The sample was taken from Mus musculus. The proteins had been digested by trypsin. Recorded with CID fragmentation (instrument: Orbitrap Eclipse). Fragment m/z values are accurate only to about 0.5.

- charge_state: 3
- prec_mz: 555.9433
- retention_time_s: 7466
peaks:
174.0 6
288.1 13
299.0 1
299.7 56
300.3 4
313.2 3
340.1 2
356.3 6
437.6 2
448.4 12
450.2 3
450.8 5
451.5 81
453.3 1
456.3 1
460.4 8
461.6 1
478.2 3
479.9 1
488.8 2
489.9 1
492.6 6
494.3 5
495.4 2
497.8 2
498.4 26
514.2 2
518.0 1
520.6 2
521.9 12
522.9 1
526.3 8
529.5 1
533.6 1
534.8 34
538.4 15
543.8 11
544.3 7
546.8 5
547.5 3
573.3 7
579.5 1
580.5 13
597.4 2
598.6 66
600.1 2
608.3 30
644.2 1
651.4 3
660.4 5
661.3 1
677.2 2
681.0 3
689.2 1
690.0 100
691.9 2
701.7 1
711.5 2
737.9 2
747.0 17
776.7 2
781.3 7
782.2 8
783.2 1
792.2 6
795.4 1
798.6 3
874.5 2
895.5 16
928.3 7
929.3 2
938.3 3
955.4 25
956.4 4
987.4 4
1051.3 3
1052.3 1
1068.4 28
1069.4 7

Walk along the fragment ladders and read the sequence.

The precursor sits at m/z 555.9433 with charge 3+, so the neutral mass is 1664.808 Da.

Reading from the C-terminal end, the y series starts at water plus a proton (19.018):
y1 451.5: +432.5 = K(+304.21)
y3 711.5: +260.0 = perhaps E + M, or F + L/I, or L/I + M(+15.99), or P + Y (order unknown)
y4 874.5: +163.0 = Y
Final y -> MH+: 791.3 = an unresolved gap

For the b series, read from the N-terminus and start from a proton (1.007):
b 174.0: +173.0 = an unresolved gap
b 288.1: +114.1 = N
b 677.2: +389.1 = an unresolved gap
b 792.2: +115.0 = D
b 955.4: +163.2 = Y
b 1068.4: +113.0 = L/I
MH+ less water exceeds the last b ion by 579.4, corresponding to perhaps F + K(+304.21), or K(+304.21) + M(+15.99) (order unknown)

From b 1068.4, y 451.5 and the neutral mass: 146.9 = F

From these steps alone: [173.0]N[389.1]DYLFK(tmtpro). I and L are not distinguished.

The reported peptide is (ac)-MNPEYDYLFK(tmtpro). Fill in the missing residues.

- (ac)-M: calculated 173.051, observed 173.0
- PEY: calculated 389.159, observed 389.1
Total: 1664.808 Da calculated, 1664.808 Da from the precursor.

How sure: 0.99
Ions assigned: 451.5: y1, 299.7: y2^2, 711.5: y3, 356.3: y3^2, 874.5: y4, 690.0: y8^2, 747.0: y9^2, 174.0: b1, 288.1: b2, 677.2: b5, 792.2: b6, 955.4: b7, 478.2: b7^2, 1068.4: b8, 534.8: b8^2, 608.3: b9^2, 737.9: y9-H2O^2, 938.3: b7-NH3, 956.4: b7 M+1, 1069.4: b8 M+1